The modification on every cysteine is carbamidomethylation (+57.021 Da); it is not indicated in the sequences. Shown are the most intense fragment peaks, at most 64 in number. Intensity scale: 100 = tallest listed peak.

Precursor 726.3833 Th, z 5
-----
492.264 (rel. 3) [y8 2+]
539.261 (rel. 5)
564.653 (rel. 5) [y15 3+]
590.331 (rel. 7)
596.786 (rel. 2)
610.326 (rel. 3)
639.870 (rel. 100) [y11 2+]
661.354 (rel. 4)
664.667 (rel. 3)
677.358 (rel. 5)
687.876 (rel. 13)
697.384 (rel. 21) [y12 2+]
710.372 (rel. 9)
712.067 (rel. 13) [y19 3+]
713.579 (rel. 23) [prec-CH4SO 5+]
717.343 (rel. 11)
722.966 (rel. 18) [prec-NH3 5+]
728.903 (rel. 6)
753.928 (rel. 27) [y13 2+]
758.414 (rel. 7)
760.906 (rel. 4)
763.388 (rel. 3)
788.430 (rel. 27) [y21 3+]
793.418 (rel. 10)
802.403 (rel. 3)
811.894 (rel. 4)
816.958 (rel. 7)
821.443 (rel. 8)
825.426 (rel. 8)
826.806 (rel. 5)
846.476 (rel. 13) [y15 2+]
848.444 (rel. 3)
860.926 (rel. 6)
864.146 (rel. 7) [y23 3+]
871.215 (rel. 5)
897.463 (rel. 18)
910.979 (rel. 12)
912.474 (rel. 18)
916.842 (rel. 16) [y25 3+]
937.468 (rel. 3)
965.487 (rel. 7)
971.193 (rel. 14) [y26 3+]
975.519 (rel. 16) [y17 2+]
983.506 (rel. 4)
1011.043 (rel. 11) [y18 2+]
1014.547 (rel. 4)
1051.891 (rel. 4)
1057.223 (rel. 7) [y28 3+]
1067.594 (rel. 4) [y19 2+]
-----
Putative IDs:
#1 M[Oxidation]PTLEEYGTNLTKLAEEGKLDPVVGRQPQIER, probability 90%
Modified residues: oxidation on M1
Chemical formula: C157H259N43O53S
Calculated mass: 3626.8614 Da
Precursor error: +5.2 ppm
Matched intensity: 61%
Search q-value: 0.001
Order not fixed by the main ion series: M1-L4, G8-T9, N10-L11, T12-K13, G18-K19, P22-V24, G25-R32

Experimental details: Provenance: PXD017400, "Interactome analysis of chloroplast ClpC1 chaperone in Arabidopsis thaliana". The analysed material came from Arabidopsis thaliana. Sample details: material: rosette leaf, StrepTactin affinity eluate. Proteins were digested with trypsin. The instrument was Q Exactive.